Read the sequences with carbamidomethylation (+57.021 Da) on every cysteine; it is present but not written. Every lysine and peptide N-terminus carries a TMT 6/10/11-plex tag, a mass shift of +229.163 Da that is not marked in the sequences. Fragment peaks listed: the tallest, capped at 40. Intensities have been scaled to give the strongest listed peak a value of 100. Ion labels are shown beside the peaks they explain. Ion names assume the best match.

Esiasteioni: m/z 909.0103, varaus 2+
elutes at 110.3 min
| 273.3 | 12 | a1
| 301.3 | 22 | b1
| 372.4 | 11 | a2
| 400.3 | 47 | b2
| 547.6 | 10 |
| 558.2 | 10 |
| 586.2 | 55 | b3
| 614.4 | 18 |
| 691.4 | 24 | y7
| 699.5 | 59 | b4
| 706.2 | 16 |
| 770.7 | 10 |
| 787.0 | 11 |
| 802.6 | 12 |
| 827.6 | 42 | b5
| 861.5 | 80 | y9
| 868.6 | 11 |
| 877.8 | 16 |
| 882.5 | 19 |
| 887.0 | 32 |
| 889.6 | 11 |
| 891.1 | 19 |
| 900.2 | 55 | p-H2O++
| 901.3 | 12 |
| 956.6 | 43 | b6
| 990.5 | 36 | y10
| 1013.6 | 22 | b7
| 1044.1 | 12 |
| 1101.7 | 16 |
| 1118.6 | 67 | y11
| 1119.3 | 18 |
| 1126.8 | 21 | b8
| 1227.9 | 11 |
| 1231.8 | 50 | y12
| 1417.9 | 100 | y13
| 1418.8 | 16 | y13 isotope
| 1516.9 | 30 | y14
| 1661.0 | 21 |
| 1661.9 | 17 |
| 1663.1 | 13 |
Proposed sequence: AVWLQEGITTTAAAR
Confidence: almost certain, 99%
Mods: only the fixed ones
Elemental formula: C78[13C]4H134N21[15N]O24
Mass error: +0.8 ppm
Matched intensity: 72%
Bond coverage: 8 of 14
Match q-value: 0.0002
Protein match: CoA-binding domain protein (PAPYR_3934, A0ABQ8UM43)
Protein positions: 97-111
Measured neutral mass: 1816.006 Da
Order not fixed by the main ion series: T9-R15

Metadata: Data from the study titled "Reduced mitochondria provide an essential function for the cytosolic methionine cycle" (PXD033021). Source organism: Paratrimastix pyriformis. Recorded for this sample: material: cells; tmt channels: differential centrifugation subcellular fractions (LOPIT). Cleaved with trypsin. Precursors were fragmented using CID; instrument: Orbitrap Fusion. MS2 resolution: low (0.5 m/z tolerance).